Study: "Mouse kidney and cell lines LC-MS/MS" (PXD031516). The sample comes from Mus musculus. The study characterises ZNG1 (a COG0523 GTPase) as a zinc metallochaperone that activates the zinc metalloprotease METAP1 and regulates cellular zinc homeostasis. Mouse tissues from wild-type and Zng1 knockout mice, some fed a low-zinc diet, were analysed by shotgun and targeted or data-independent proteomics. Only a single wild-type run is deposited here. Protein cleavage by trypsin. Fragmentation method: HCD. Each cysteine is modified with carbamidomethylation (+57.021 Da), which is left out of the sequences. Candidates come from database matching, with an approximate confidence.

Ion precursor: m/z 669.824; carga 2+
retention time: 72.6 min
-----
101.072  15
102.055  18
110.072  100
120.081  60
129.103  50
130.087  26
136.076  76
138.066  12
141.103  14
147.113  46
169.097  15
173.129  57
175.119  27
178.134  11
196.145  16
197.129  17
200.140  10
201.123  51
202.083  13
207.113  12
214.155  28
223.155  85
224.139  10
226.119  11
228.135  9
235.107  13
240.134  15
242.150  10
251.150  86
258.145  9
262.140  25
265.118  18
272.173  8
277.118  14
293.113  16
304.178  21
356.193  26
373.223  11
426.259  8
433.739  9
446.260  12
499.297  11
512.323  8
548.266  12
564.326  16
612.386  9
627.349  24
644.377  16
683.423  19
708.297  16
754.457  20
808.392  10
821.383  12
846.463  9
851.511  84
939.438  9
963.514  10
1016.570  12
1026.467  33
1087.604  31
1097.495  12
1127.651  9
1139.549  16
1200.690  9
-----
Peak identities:
147.113 → y1
548.266 → y5
708.297 → y6
821.383 → y7
1097.495 → y9
242.150 → b2
129.103 → y1-H2O
130.087 → y1-NH3
258.145 → y2-H2O
224.139 → b2-H2O
101.072 → a1
214.155 → a2
102.055 → immonium E
120.081 → immonium F
Interpretation: QLFELCGTNEK, 99%
Chemical formula: C57H91N15O20S | Theoretical neutral mass: 1337.6286 Da | Bond coverage: 5 of 10 | Source protein: E3 ubiquitin-protein ligase RNF213 (Rnf213, E9Q555)